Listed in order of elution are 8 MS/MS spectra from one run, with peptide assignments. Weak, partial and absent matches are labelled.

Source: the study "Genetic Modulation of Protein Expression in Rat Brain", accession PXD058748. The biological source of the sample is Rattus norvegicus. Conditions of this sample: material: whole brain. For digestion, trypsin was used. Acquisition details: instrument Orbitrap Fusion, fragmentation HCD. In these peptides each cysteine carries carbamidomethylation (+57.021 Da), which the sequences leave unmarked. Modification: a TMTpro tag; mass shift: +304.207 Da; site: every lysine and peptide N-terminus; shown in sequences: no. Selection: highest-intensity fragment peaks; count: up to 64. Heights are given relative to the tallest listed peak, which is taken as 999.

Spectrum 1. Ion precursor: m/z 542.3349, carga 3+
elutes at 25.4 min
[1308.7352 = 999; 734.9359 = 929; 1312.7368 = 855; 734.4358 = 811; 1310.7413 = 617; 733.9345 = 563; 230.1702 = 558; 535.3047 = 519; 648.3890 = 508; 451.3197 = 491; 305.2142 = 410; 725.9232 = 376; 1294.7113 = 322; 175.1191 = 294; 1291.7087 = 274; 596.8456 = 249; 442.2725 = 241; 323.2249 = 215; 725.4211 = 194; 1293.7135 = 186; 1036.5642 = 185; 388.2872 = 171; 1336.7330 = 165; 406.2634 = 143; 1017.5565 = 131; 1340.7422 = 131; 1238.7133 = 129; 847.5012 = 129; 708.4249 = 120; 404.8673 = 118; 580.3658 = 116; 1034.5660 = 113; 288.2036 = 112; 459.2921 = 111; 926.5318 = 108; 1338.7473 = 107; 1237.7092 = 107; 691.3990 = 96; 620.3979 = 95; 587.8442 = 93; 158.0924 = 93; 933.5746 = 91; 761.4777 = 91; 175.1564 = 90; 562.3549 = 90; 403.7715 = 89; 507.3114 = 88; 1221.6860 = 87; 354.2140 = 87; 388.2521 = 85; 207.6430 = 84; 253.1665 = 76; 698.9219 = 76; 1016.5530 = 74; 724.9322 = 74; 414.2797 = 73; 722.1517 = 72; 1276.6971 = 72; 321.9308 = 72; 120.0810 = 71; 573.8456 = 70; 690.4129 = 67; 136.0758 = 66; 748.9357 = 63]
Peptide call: TELIRQEK
ID confidence: 98%
Explained intensity: 23%; Bond coverage: 7 of 7; Organism: Rattus norvegicus
Matched peaks:
451.3197 → y1
580.3658 → y2
708.4249 → y3
406.2634 → b1
535.3047 → b2
648.3890 → b3
761.4777 → b4
459.2921 → b5++
587.8442 → b7++
562.3549 → y2-H2O
690.4129 → y3-H2O
691.3990 → y3-NH3
847.5012 → y4-NH3
507.3114 → a2
620.3979 → a3
305.2142 → intact tag

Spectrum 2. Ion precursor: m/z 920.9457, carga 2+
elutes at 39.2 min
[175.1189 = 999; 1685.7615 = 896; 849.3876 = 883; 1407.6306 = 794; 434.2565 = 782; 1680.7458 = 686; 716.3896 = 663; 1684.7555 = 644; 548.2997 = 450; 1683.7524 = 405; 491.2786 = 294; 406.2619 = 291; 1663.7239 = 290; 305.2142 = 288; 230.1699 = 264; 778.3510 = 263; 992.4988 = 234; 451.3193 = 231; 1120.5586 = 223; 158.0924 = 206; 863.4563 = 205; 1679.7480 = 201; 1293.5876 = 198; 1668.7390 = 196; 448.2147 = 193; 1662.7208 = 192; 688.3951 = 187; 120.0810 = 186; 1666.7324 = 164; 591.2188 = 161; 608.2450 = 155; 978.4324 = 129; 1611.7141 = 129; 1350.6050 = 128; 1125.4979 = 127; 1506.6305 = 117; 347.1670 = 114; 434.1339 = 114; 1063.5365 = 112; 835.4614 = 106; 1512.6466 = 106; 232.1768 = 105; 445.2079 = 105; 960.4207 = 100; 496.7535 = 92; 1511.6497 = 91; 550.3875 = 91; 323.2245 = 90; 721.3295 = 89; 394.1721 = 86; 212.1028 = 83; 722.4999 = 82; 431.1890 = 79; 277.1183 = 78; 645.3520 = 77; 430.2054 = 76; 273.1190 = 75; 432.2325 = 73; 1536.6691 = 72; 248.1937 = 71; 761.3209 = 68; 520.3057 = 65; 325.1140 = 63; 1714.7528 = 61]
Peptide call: EGGPAFEAGLCTGDR
ID confidence: 99%
Explained intensity: 63%; Bond coverage: 13 of 14
Matched peaks:
175.1189 → y1
347.1670 → y3
448.2147 → y4
608.2450 → y5
721.3295 → y6
778.3510 → y7
849.3876 → y8
978.4324 → y9
1125.4979 → y10
1293.5876 → y12
1350.6050 → y13
1407.6306 → y14
434.2565 → b1
491.2786 → b2
548.2997 → b3
645.3520 → b4
716.3896 → b5
863.4563 → b6
992.4988 → b7
1063.5365 → b8
1120.5586 → b9
158.0924 → y1-NH3
273.1190 → y2-NH3
430.2054 → y4-H2O
431.1890 → y4-NH3
591.2188 → y5-NH3
761.3209 → y7-NH3
960.4207 → y9-H2O
406.2619 → a1
520.3057 → a3
688.3951 → a5
835.4614 → a6
212.1028 → internal GGP
277.1183 → internal FE
434.1339 → internal CTGD
445.2079 → internal PAFE
120.0810 → imm F
305.2142 → intact tag

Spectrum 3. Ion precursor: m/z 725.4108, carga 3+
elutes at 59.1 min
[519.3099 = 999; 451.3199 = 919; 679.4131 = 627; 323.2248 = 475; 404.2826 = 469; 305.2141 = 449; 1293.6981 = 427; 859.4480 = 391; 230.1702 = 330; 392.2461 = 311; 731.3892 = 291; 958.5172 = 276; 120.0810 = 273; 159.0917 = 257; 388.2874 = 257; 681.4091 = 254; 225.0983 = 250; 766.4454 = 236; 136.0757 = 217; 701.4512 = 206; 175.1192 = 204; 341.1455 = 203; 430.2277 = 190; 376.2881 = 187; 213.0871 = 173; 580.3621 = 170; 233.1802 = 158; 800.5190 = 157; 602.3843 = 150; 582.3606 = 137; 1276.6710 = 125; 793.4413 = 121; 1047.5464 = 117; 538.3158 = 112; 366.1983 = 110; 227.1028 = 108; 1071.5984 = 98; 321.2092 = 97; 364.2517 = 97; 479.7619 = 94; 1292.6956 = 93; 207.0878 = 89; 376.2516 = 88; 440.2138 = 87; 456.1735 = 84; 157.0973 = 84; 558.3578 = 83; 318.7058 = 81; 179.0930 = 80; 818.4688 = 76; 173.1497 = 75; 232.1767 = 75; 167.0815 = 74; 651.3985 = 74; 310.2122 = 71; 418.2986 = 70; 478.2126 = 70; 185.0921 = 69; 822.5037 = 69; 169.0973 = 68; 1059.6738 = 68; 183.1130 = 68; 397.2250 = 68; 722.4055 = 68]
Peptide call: VDPDQVILSHSPMK
ID confidence: 99%
Explained intensity: 43%; Bond coverage: 10 of 13; Organism: Rattus norvegicus
Matched peaks:
451.3199 → y1
582.3606 → y2
679.4131 → y3
766.4454 → y4
404.2826 → b1
519.3099 → b2
731.3892 → b4
859.4480 → b5
958.5172 → b6
1071.5984 → b7
376.2881 → a1
341.1455 → internal PDQ
440.2138 → internal PDQV
456.1735 → internal DPDQ
305.2141 → intact tag

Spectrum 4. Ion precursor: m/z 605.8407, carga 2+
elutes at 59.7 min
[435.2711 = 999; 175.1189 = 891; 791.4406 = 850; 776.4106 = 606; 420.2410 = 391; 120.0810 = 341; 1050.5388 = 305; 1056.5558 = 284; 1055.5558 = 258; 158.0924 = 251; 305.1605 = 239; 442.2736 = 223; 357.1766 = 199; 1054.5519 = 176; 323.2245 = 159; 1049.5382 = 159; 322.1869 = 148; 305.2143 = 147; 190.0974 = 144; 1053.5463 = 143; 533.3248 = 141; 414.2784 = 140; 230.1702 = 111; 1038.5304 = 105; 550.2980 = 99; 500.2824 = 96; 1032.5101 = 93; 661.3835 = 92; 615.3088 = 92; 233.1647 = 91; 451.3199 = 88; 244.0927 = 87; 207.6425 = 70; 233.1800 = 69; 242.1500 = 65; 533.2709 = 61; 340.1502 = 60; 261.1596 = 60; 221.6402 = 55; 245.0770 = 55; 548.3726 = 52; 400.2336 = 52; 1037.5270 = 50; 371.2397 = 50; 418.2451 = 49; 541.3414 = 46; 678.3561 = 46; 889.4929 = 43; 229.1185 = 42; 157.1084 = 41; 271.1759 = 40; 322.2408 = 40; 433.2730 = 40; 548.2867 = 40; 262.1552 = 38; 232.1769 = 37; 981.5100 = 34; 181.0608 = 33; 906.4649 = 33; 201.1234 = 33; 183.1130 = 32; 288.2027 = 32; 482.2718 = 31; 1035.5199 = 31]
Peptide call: DLQDIFR
ID confidence: 45%
Runners-up: DLQDLFR (45%)
Leucine and isoleucine cannot be told apart here.
Matched peaks for the leading candidate:
175.1189 → y1
322.1869 → y2
435.2711 → y3
550.2980 → y4
678.3561 → y5
791.4406 → y6
420.2410 → b1
533.3248 → b2
661.3835 → b3
776.4106 → b4
889.4929 → b5
157.1084 → y1-H2O
158.0924 → y1-NH3
305.1605 → y2-NH3
418.2451 → y3-NH3
533.2709 → y4-NH3
201.1234 → internal DI-CO
229.1185 → internal DI
233.1647 → internal IF-CO
242.1500 → internal LQ
244.0927 → internal QD
261.1596 → internal IF
357.1766 → internal LQD
120.0810 → imm F
305.2143 → intact tag

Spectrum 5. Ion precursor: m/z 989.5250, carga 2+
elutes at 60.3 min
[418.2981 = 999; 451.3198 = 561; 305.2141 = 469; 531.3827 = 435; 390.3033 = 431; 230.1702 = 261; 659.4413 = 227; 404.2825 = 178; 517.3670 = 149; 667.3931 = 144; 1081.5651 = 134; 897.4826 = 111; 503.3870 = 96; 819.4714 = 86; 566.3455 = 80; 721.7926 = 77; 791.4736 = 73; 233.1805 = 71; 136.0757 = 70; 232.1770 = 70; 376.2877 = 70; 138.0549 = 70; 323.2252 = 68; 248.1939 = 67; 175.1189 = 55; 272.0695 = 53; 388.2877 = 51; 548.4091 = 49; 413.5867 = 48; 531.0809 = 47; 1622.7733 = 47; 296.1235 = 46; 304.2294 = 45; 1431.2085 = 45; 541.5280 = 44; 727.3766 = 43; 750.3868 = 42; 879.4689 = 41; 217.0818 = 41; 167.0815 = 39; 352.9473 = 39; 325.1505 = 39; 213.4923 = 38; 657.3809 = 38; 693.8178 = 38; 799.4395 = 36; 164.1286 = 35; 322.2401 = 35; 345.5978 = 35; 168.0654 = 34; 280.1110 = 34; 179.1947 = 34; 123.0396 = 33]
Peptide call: LIQCFDTETDK
ID confidence: 95%
Explained intensity: 63%; Bond coverage: 8 of 10; Organism: Rattus norvegicus
Matched peaks:
451.3198 → y1
566.3455 → y2
667.3931 → y3
897.4826 → y5
418.2981 → b1
531.3827 → b2
659.4413 → b3
819.4714 → b4
1081.5651 → b6
879.4689 → y5-H2O
390.3033 → a1
503.3870 → a2
791.4736 → a4
217.0818 → internal DT
305.2141 → intact tag

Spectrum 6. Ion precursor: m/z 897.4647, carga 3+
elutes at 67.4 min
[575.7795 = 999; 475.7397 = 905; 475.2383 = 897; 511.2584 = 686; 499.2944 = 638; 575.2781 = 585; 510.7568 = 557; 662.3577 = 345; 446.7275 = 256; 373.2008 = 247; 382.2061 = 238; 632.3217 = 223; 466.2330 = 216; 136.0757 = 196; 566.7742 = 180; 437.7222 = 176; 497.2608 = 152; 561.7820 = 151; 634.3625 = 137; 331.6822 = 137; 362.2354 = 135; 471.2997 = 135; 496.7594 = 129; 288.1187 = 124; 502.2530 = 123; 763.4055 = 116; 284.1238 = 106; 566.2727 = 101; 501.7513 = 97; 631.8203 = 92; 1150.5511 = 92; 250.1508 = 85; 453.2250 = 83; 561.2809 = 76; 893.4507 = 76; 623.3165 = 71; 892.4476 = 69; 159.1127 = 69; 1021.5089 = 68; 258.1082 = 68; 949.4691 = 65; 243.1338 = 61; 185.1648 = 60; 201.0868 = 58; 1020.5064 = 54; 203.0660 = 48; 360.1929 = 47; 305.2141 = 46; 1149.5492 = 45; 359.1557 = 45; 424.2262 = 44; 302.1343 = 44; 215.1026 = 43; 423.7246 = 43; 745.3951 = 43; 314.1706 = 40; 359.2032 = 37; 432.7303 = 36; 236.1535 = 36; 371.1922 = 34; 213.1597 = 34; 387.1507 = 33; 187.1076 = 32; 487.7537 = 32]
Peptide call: TDADQQVSILAVPAEEPGSFGVR
ID confidence: 60%
Runners-up: NSSAPAFRTSLNFVETERGFR (10%)
Different peptides fit this precursor.
Matched peaks for the leading candidate:
360.1929 → y7++
1149.5492 → b8
305.2141 → intact tag

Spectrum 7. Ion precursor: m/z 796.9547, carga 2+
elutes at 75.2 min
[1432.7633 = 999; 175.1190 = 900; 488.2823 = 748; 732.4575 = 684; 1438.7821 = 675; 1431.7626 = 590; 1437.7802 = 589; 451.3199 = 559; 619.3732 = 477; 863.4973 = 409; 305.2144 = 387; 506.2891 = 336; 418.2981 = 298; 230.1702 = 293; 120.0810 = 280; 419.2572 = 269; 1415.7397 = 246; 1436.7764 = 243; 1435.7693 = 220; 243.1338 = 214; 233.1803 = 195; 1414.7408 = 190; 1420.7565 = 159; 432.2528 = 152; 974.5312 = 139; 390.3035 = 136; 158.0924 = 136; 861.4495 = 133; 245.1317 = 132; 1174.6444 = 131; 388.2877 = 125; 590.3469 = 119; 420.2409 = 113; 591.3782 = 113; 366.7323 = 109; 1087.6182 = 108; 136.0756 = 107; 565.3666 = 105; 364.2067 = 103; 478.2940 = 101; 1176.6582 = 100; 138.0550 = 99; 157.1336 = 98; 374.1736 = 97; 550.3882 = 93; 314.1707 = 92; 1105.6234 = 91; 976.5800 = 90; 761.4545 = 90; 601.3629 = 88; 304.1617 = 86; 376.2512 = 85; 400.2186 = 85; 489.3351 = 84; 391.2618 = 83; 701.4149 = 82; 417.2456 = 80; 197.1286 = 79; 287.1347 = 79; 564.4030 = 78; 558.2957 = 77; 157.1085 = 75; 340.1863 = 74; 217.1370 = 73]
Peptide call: ERVSSLEAELR
ID confidence: 45%
Matched peaks:
175.1190 → y1
417.2456 → y3
488.2823 → y4
590.3469 → b2
863.4973 → b5
432.2528 → b5++
976.5800 → b6
1105.6234 → b7
1176.6582 → b8
157.1085 → y1-H2O
158.0924 → y1-NH3
400.2186 → y3-NH3
1087.6182 → b7-H2O
314.1707 → internal LEA
305.2144 → intact tag

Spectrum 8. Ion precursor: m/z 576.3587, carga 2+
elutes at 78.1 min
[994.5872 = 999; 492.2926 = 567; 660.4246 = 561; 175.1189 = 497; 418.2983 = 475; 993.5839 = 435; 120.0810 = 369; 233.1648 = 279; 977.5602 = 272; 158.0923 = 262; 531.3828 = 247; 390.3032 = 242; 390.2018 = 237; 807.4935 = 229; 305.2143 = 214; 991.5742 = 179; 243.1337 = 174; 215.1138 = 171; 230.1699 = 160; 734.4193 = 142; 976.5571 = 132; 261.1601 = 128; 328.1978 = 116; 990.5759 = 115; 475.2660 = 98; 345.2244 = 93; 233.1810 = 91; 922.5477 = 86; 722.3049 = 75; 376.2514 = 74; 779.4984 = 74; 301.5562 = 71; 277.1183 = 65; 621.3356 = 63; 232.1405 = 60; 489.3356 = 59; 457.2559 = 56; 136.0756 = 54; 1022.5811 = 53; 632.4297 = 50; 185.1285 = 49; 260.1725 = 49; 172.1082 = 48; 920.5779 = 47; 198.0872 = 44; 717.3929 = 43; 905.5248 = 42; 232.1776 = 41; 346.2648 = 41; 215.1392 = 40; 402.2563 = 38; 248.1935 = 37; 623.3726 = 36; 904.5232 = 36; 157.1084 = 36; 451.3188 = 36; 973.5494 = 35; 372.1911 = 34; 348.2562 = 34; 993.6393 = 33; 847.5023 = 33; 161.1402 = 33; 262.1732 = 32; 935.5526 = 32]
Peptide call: ILEFLGR
ID confidence: 45%
Runners-up: LLEFIGR (45%)
Leucine and isoleucine cannot be told apart here.
Matched peaks for the leading candidate:
175.1189 → y1
232.1405 → y2
345.2244 → y3
492.2926 → y4
621.3356 → y5
734.4193 → y6
418.2983 → b1
531.3828 → b2
660.4246 → b3
807.4935 → b4
920.5779 → b5
157.1084 → y1-H2O
158.0923 → y1-NH3
215.1138 → y2-NH3
328.1978 → y3-NH3
475.2660 → y4-NH3
717.3929 → y6-NH3
390.3032 → a1
632.4297 → a3
779.4984 → a4
215.1392 → internal LE-CO
233.1648 → internal FL-CO
243.1337 → internal LE
261.1601 → internal FL
277.1183 → internal EF
372.1911 → internal LEF-H2O
390.2018 → internal LEF
120.0810 → imm F
305.2143 → intact tag